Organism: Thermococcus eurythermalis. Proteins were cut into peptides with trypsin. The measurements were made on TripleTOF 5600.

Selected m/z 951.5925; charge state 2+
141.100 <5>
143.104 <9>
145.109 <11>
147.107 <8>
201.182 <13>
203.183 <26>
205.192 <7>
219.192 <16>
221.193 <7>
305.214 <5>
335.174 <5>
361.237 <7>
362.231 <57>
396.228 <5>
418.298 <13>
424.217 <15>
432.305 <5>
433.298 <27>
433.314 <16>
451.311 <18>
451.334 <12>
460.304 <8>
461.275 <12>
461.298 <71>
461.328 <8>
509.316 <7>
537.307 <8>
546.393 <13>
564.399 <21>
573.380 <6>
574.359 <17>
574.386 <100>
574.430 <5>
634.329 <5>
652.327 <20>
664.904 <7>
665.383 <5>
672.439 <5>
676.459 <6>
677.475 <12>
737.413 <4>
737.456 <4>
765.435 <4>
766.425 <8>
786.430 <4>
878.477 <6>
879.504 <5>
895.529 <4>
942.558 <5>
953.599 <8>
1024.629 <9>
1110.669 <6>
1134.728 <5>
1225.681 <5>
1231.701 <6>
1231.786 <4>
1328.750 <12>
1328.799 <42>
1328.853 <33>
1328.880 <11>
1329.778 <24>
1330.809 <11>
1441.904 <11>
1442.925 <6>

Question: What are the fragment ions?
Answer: 451.311: y1 +K(itraq8) | 564.399: y2 +L | 677.475: y3 +I | 1134.728: y8 | 1231.786: y9 +P | 1328.799: y10 +P | 664.904: y10++ | 1441.904: y11 +I | 362.231: b1 +(itraq8)-G | 461.298: b2 +V | 574.386: b3 +I | 1110.669: b9 | 1225.681: b10 +D | 433.298: y1-H2O | 433.314: a2 | 546.393: a3 | 942.558: parent-H2O++ | 424.217: internal PPSAA | 537.307: internal PPSAAI | 305.214: intact tag | 1442.925: y11 iso1

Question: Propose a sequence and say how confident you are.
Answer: (itraq8)-GVIPPSAAIDILK(itraq8)
Assignment confidence: 0.99

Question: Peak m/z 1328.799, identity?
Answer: You are looking at y10 at m/z 1328.799, which corresponds to the last 10 residues (PPSAAIDILK), charge 1+.

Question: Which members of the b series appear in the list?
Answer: b1, b2, b3, b9 and b10.

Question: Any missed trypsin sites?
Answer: There are none.

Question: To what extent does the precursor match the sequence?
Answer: The calculated value is m/z 951.5978, and the resulting error is -5.6 ppm.